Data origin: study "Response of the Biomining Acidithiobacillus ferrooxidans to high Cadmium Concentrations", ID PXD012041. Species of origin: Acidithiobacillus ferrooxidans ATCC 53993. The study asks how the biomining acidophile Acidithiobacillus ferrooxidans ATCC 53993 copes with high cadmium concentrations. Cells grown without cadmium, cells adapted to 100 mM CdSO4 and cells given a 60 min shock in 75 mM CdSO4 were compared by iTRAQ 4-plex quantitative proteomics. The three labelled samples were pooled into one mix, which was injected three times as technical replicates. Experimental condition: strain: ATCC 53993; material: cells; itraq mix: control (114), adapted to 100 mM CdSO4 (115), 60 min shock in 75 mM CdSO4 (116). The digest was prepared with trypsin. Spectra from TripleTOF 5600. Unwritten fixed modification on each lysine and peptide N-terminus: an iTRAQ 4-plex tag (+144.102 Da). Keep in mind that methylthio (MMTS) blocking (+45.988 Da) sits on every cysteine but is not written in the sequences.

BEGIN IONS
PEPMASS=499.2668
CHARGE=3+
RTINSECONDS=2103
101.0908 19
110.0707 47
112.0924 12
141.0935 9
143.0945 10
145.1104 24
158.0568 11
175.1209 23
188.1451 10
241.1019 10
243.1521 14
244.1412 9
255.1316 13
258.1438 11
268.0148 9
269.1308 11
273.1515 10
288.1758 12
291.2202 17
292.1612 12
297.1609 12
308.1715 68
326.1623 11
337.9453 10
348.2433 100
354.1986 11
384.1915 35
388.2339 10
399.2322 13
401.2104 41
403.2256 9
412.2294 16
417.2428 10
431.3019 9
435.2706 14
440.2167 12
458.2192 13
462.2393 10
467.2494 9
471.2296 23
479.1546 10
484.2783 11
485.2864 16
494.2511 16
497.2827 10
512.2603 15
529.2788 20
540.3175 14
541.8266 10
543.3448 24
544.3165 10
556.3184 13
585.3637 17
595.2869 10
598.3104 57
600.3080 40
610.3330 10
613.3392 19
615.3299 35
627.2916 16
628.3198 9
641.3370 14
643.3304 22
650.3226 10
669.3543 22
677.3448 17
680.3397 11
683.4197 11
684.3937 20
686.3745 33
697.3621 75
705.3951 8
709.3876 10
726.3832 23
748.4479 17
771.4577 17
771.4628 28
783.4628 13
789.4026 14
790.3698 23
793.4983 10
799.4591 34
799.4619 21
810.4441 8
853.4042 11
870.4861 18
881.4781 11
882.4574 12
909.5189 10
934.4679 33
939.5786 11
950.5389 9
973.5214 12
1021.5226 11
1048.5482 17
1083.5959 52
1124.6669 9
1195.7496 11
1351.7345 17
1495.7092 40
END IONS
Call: AGRADALPAQPER
Reliability: 99%
PTMs: only the fixed ones | Calculated mass: 1494.8025 Da | Bonds covered: 7 of 12 | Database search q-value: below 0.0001 | Protein match: Uncharacterized protein (DN052_09040, A0A2W1KE07) | Organism: Acidithiobacillus ferrooxidans
Peaks accounted for: {"145.1104": "whole tag", "175.1209": "y1", "308.1715": "b5++", "384.1915": "y3-NH3", "401.2104": "y3", "484.2783": "b9++", "529.2788": "y4", "598.3104": "b5-NH3", "600.3080": "y5", "615.3299": "b5", "669.3543": "b6-NH3", "680.3397": "y6-NH3", "686.3745": "b6", "697.3621": "y6", "771.4628": "a7", "799.4591": "b7", "810.4441": "y7", "881.4781": "y8"}